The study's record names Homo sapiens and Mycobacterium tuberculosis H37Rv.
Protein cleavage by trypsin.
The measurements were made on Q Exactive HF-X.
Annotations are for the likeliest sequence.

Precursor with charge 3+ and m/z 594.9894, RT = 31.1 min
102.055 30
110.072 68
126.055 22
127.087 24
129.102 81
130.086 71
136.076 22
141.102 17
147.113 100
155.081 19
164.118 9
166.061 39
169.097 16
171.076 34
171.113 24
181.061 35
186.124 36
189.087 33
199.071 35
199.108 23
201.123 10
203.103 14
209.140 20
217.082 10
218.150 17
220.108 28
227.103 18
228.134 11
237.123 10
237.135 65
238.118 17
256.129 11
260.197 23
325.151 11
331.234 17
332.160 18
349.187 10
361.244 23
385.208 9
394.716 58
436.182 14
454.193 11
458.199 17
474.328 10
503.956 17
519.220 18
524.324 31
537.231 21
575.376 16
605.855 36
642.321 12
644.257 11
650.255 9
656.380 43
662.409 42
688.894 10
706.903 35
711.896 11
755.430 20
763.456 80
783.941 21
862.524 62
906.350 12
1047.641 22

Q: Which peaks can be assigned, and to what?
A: a1 (102.06), internal GP-CO (127.09), y1-H2O (129.10), y1-NH3 (130.09), imm. Y (136.08), y1 (147.11), internal GP (155.08), internal PT-CO (171.11), a2 (189.09), b2-H2O (199.07), internal PT (199.11), internal VT (201.12), internal TT (203.10), b2 (217.08), internal GPT-H2O (238.12), internal GPT (256.13), y2 (260.20), internal YK(cam) (349.19), y3 (361.24), b5-H2O (454.19), y4 (474.33), y13^3 (503.96), y9^2 (524.32), y5 (575.38), y10^2 (605.86), y11^2 (656.38), y6 (662.41), y12^2 (706.90), y13^2 (755.43), y7 (763.46), y14^2 (783.94), y8 (862.52), y9 (1047.64)

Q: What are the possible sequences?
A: ESGPTTYK(cam)VTSTLTIK, probability 90%